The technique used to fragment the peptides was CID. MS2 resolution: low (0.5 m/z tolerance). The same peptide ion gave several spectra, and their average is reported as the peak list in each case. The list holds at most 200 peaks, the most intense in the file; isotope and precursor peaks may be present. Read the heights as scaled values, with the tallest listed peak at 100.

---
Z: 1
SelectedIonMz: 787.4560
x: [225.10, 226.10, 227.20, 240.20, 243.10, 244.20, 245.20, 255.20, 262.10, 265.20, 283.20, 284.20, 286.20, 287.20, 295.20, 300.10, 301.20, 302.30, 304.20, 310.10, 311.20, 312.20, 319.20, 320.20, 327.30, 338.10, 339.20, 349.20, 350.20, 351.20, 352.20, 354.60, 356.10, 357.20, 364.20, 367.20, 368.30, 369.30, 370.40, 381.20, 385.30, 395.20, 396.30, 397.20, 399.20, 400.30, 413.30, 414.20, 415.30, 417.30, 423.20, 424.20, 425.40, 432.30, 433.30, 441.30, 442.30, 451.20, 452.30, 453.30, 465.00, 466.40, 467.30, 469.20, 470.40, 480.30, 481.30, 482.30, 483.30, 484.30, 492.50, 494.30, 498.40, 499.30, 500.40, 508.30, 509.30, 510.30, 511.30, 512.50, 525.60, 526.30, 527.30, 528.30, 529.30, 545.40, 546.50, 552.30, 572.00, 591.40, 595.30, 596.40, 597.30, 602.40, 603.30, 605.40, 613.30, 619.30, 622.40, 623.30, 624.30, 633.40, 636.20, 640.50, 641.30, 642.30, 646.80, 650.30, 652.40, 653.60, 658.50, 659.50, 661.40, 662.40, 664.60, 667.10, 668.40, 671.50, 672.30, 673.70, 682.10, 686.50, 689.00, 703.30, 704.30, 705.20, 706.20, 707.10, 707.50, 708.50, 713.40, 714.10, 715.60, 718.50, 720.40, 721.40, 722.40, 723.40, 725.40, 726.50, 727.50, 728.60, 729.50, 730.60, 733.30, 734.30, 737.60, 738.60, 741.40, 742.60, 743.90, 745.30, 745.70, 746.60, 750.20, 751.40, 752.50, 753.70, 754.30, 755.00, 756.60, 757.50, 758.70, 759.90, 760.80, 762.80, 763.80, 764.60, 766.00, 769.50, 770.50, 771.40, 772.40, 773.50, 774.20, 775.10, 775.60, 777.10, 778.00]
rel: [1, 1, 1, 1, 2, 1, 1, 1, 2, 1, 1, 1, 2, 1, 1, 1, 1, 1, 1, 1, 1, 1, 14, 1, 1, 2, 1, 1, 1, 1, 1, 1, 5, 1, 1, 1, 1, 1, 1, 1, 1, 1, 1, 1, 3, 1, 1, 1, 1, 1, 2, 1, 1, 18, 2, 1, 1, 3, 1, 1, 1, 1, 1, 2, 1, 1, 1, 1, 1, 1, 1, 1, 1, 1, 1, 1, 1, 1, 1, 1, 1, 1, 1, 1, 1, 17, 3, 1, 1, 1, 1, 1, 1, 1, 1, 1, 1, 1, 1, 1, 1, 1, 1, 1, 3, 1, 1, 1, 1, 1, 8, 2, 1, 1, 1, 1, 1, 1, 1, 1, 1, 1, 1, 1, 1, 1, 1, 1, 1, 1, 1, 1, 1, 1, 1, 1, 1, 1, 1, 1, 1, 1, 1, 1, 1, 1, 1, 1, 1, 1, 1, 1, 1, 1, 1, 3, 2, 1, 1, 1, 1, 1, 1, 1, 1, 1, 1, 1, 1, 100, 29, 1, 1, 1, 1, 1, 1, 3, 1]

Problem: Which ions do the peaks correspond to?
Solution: 319.20 -> y3, 432.30 -> y4, 545.40 -> y5, 451.20 -> b4-H2O, 769.50 -> prec-H2O, 433.30 -> y4+i, 452.30 -> b4-H2O+i, 546.50 -> y5+i

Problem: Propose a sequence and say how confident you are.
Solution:
* EILIGDK - confident, 99%

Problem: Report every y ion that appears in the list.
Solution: y3, y4 and y5.

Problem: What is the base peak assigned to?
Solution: m/z 769.50 is assigned as prec-H2O, that is, the whole peptide after loss of water.

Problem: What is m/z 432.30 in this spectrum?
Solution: m/z 432.30 corresponds to y4, i.e. the last 4 residues (IGDK), charge 1+.